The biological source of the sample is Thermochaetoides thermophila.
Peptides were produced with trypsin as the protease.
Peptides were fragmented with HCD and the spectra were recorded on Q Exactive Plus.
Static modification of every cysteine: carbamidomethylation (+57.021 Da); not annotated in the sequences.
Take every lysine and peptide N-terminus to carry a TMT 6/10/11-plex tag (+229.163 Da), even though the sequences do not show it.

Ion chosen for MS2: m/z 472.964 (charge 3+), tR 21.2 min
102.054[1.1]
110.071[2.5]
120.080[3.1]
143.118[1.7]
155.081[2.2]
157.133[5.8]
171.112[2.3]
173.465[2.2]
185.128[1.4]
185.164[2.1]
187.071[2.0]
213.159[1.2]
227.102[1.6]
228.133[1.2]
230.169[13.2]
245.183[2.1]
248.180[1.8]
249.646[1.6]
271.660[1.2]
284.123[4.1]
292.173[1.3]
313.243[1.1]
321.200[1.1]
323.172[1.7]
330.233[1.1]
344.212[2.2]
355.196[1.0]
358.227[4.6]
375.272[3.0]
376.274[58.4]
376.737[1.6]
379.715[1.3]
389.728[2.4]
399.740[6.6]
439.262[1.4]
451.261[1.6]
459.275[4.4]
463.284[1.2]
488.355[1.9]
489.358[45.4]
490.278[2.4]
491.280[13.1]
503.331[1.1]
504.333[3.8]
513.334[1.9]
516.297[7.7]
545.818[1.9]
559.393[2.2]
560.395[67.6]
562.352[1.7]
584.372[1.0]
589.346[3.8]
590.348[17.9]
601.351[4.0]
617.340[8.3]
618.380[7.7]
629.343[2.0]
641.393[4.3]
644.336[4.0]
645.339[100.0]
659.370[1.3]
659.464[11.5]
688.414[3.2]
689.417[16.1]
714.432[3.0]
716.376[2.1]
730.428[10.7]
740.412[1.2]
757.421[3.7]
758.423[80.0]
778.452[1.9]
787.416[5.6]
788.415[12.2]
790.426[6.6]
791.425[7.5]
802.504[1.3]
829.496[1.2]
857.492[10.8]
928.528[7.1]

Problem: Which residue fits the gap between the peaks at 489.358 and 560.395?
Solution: With a residue mass of 71.037, alanine (A) matches the gap of 71.037.

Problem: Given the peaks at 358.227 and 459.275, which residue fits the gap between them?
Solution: Gap of 101.048 observed, consistent with residue mass 101.048 for threonine (T).

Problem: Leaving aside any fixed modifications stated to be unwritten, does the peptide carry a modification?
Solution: No, none to report.

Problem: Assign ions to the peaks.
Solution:
376.27,y1 +K
489.36,y2 +L
245.18,y2++
560.40,y3 +A
659.46,y4 +V
330.23,y4++
358.23,b1 +Q
459.28,b2 +T
516.30,b3 +G
645.34,b4 +E
758.42,b5 +L
857.49,b6 +V
928.53,b7 +A
740.41,b5-H2O
617.34,a4
730.43,a5
829.50,a6
143.12,VA-CO internal
157.13,AL-CO internal
171.11,VA internal
185.13,AL internal
185.16,LV-CO internal
187.07,GE internal
213.16,LV internal
102.05,imm(E)
230.17,cleaved tag

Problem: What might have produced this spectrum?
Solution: QTGELVALK
Estimated confidence: secure
Not ruled out: -